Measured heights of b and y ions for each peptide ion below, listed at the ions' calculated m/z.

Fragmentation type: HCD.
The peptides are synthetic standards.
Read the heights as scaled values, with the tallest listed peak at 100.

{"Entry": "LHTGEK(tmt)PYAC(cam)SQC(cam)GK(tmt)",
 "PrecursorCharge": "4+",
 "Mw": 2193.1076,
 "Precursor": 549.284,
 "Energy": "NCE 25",
 "x": [217.15, 251.15, 297.17, 331.53, 352.20, 361.20, 376.28, 385.88, 404.71, 409.56, 433.30, 448.26, 462.91, 484.73, 491.92, 496.79, 520.25, 534.60, 538.26, 578.32, 587.95, 593.33, 613.84, 648.66, 650.30, 693.86, 694.35, 721.39, 737.37, 801.40, 808.42, 895.52, 968.45],
 "intensity": [2, 16, 24, 3, 10, 6, 12, 2, 4, 14, 90, 33, 5, 3, 8, 5, 2, 10, 2, 24, 10, 100, 61, 2, 5, 39, 34, 8, 20, 23, 5, 3, 1],
 "ann": ["y2²⁺", "b2", "y3²⁺", "b7³⁺", "b3", "y4²⁺", "y1", "b8³⁺", "y5²⁺", "b9³⁺", "y2", "b6²⁺", "b10³⁺", "y6²⁺", "b11³⁺", "b7²⁺", "y7²⁺", "b12³⁺", "b5", "b8²⁺", "b13³⁺", "y3", "b9²⁺", "y13³⁺", "y9²⁺", "b10²⁺", "y14³⁺", "y4", "b11²⁺", "b12²⁺", "y5", "b6", "y6"]}

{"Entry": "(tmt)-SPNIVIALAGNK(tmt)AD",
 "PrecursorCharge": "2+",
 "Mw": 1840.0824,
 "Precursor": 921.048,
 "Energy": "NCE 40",
 "x": [317.20, 414.26, 528.30, 562.34, 641.38, 676.38, 733.40, 740.45, 804.44, 819.01, 853.53, 854.53, 917.53, 924.57, 988.56, 1037.66, 1101.65, 1108.69, 1165.71, 1200.71, 1279.76, 1313.80, 1524.89],
 "intensity": [100, 1, 54, 17, 62, 10, 32, 64, 33, 5, 31, 10, 19, 26, 29, 9, 19, 4, 2, 11, 2, 1, 5],
 "ann": ["b1", "b2", "b3", "y3", "b4", "y4", "y5", "b5", "y6", "b12²⁺", "b6", "b13²⁺", "y7", "b7", "y8", "b8", "y9", "b9", "b10", "y10", "b11", "y11", "y13"]}

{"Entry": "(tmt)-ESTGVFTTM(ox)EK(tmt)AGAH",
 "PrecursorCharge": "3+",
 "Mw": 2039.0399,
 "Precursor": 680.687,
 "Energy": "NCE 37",
 "x": [156.08, 227.11, 284.14, 355.17, 356.72, 359.21, 421.24, 446.24, 494.76, 545.28, 547.29, 604.31, 703.38, 712.43, 841.47, 850.45, 907.47, 942.99, 951.50, 1052.55, 1089.56],
 "intensity": [100, 11, 6, 6, 3, 7, 2, 3, 1, 2, 4, 27, 38, 5, 4, 14, 5, 3, 4, 2, 2],
 "ann": ["y1", "y2", "y3", "y4", "y5²⁺", "b1", "y6²⁺", "b2", "y7²⁺", "y8²⁺", "b3", "b4", "b5", "y5", "y6", "b6", "b13²⁺", "b14²⁺", "b7", "b8", "y8"]}

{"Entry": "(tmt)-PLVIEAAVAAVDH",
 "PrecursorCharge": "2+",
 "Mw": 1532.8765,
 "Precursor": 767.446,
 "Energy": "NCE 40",
 "x": [156.08, 271.10, 327.22, 370.17, 440.31, 441.21, 512.25, 539.38, 652.46, 781.50, 852.54, 923.58, 1022.64, 1093.68, 1164.72, 1378.81],
 "intensity": [100, 58, 2, 10, 40, 8, 5, 60, 35, 54, 49, 64, 14, 11, 3, 1],
 "ann": ["y1", "y2", "b1", "y3", "b2", "y4", "y5", "b3", "b4", "b5", "b6", "b7", "b8", "b9", "b10", "b12"]}

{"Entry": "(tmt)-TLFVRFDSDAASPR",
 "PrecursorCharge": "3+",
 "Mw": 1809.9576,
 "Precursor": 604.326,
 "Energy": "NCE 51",
 "x": [175.12, 251.14, 272.17, 331.22, 359.20, 423.77, 430.24, 444.30, 501.28, 554.82, 591.37, 598.34, 616.30, 655.85, 690.44, 703.34, 818.36, 965.43],
 "intensity": [52, 1, 38, 78, 10, 7, 10, 100, 64, 17, 70, 1, 5, 33, 14, 17, 7, 5],
 "ann": ["y1", "y5²⁺", "y2", "b1", "y3", "b5²⁺", "y4", "b2", "y5", "b7²⁺", "b3", "b8²⁺", "y6", "b9²⁺", "b4", "y7", "y8", "y9"]}

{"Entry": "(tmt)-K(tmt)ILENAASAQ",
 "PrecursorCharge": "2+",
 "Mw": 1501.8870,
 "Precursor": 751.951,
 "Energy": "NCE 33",
 "x": [147.08, 218.11, 305.15, 376.18, 447.22, 528.84, 564.36, 587.43, 599.88, 643.40, 678.92, 700.51, 813.60, 942.64, 1056.68, 1127.72, 1198.76, 1285.79, 1356.83],
 "intensity": [37, 18, 6, 3, 1, 39, 77, 9, 100, 96, 29, 6, 5, 6, 8, 9, 10, 5, 2],
 "ann": ["y1", "y2", "y3", "y4", "y5", "b5²⁺", "b6²⁺", "b1", "b7²⁺", "b8²⁺", "b9²⁺", "b2", "b3", "b4", "b5", "b6", "b7", "b8", "b9"]}

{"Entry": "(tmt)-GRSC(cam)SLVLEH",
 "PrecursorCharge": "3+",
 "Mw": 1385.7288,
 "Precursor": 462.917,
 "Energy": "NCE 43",
 "x": [156.08, 222.15, 265.67, 285.12, 287.19, 345.68, 389.20, 398.20, 445.74, 495.27, 530.32, 551.82, 777.39, 890.47, 989.54],
 "intensity": [100, 2, 1, 2, 2, 3, 25, 1, 30, 14, 3, 2, 9, 15, 4],
 "ann": ["y1", "b2²⁺", "b3²⁺", "y2", "b1", "b4²⁺", "b5²⁺", "y3", "b6²⁺", "b7²⁺", "b3", "b8²⁺", "b5", "b6", "b7"]}

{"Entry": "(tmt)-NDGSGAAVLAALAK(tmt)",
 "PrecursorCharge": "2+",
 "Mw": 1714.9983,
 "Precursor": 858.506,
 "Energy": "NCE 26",
 "x": [344.21, 376.28, 447.31, 459.24, 516.26, 560.40, 603.29, 631.43, 660.32, 702.47, 731.35, 802.39, 815.56, 901.46, 914.62, 985.66, 1014.54, 1085.58, 1113.72, 1156.62, 1257.77, 1269.70, 1340.74, 1372.80],
 "intensity": [17, 67, 45, 100, 8, 33, 15, 33, 9, 36, 24, 26, 42, 43, 17, 16, 29, 19, 7, 12, 43, 12, 10, 5],
 "ann": ["b1", "y1", "y2", "b2", "b3", "y3", "b4", "y4", "b5", "y5", "b6", "b7", "y6", "b8", "y7", "y8", "b9", "b10", "y10", "b11", "y12", "b12", "b13", "y13"]}